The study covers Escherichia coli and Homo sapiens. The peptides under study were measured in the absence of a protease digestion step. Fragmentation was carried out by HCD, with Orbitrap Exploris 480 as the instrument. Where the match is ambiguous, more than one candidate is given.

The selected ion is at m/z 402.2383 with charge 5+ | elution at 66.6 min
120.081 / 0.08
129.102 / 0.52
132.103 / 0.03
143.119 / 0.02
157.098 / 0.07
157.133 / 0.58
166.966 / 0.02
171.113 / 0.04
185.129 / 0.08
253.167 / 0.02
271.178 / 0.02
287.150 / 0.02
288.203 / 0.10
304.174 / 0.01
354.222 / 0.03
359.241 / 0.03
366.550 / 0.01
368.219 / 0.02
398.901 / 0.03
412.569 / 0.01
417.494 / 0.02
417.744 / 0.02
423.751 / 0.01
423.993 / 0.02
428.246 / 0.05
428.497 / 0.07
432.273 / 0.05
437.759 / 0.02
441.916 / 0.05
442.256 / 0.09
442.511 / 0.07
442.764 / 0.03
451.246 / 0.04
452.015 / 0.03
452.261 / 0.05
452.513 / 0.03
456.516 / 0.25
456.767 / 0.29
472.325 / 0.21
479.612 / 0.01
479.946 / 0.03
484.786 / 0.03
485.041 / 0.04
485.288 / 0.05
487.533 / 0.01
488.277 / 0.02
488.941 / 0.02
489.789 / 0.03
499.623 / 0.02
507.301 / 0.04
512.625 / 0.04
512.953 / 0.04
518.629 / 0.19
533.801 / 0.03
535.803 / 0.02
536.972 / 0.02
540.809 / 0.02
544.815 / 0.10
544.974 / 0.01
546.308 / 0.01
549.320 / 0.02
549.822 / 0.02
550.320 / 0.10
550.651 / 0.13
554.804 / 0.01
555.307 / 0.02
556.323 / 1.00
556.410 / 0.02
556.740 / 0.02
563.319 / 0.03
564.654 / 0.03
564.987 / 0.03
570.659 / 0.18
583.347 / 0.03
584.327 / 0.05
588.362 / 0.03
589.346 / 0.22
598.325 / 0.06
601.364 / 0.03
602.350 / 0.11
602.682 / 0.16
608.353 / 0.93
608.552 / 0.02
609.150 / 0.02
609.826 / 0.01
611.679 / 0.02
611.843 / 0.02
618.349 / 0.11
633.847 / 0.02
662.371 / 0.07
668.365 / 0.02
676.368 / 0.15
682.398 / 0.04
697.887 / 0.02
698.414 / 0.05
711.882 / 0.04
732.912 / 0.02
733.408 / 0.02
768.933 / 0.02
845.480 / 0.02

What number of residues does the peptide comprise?
17 amino acid residues.

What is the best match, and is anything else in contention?
ALGVFRKFSRFPEALRL
ID confidence: 0.99

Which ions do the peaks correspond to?
120.081 -> immonium F | 129.102 -> GV-CO internal | 132.103 -> y1 | 143.119 -> LG-CO internal | 157.098 -> GV internal | 157.133 -> a2 | 171.113 -> LG internal | 185.129 -> b2 | 271.178 -> y2-NH3 | 288.203 -> y2 | 412.569 -> y10 3+ | 432.273 -> FRK internal | 472.325 -> y4 | 507.301 -> y12 3+ | 512.625 -> b13 3+ | 544.815 -> y9 2+ | 556.323 -> y13 3+ | 589.346 -> y14 3+ | 601.364 -> y5 | 608.353 -> y15 3+ | 618.349 -> y10 2+ | 682.398 -> y11 2+ | 698.414 -> y6

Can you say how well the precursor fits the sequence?
Calculation gives m/z 402.2388, hence an error of -1.3 ppm.

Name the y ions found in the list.
y1, y2, y4, y5, y6, y9, y10, y11, y12, y13, y14 and y15.

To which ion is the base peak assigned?
It is y13 3+ at m/z 556.323: the last 13 residues (FRKFSRFPEALRL), charge 3+.